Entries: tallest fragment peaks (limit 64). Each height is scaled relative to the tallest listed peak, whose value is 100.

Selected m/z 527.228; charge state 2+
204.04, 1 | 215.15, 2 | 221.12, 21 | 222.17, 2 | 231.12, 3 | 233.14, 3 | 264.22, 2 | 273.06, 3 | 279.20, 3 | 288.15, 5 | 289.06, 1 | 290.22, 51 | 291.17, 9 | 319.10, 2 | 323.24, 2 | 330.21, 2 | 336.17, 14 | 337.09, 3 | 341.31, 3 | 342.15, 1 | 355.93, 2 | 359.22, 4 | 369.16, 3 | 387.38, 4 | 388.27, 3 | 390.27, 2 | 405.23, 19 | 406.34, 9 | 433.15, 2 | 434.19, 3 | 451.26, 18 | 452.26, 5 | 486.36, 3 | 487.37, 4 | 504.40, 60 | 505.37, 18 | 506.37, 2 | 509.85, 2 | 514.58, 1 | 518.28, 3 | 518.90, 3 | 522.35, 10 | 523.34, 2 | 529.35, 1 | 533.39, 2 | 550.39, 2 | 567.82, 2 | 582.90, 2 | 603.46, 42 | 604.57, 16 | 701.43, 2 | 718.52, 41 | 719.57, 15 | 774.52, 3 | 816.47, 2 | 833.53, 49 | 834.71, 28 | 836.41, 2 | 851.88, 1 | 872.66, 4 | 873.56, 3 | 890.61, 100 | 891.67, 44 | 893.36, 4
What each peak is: y2 +DR (290.22), y3 +D (405.23), y4 +V (504.40), y5 +V (603.46), y6 +D (718.52), y7 +D (833.53), y8 +G (890.61), b2 +YG (221.12), b3 +D (336.17), b4 +D (451.26), b5 +V (550.39), y3-H2O (387.38), y4-H2O (486.36), y4-NH3 (487.37), y7-NH3 (816.47), a5 (522.35), b4 isotope (452.26), y4 isotope (505.37), y5 isotope (604.57), y6 isotope (719.57), y7 isotope (834.71), y8 isotope (891.67)
Ranking:
1) YGDDVVDDR: 99%
PTMs: none | Molecular formula: C43H64N12O19 | Measured neutral mass: 1052.441 Da | Specificity: one end was not made by the enzyme | Order not shown by the fragments: D8-R9

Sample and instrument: This sample is of Arabidopsis thaliana origin. Experimental condition: genotype: DCS4 overexpression (Flag tag); treatment: immunoprecipitation bait DCS4 (Flag tag). The protein sample was treated with trypsin for digestion. MS2 spectra: HCD, acquired on Orbitrap Fusion. Fragment m/z values are accurate only to about 0.5.